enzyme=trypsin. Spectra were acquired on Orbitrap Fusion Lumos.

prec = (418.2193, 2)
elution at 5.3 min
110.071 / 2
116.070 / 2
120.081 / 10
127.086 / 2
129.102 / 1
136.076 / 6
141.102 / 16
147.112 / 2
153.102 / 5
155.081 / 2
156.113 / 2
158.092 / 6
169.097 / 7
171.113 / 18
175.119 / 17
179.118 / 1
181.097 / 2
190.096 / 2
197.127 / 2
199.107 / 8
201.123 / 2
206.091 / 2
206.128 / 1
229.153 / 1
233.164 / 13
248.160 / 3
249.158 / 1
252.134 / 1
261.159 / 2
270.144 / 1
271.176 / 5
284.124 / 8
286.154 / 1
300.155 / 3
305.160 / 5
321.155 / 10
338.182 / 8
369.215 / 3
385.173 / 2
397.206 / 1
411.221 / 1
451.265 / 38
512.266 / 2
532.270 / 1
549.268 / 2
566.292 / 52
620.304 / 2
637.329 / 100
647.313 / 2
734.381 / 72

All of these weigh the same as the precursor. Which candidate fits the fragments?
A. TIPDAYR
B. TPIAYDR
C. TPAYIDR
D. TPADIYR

The peptide is TPADIYR (D).

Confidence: 0.99
Fragment ions: 136.076 (immonium Y) | 141.102 (internal PA-CO) | 158.092 (y1-NH3) | 169.097 (internal PA) | 171.113 (a2) | 175.119 (y1) | 181.097 (b2-H2O) | 199.107 (b2) | 252.134 (b3-H2O) | 270.144 (b3) | 284.124 (internal PAD) | 300.155 (internal ADI) | 321.155 (y2-NH3) | 338.182 (y2) | 385.173 (b4) | 397.206 (internal PADI) | 451.265 (y3) | 549.268 (y4-NH3) | 566.292 (y4) | 620.304 (y5-NH3) | 637.329 (y5) | 734.381 (y6)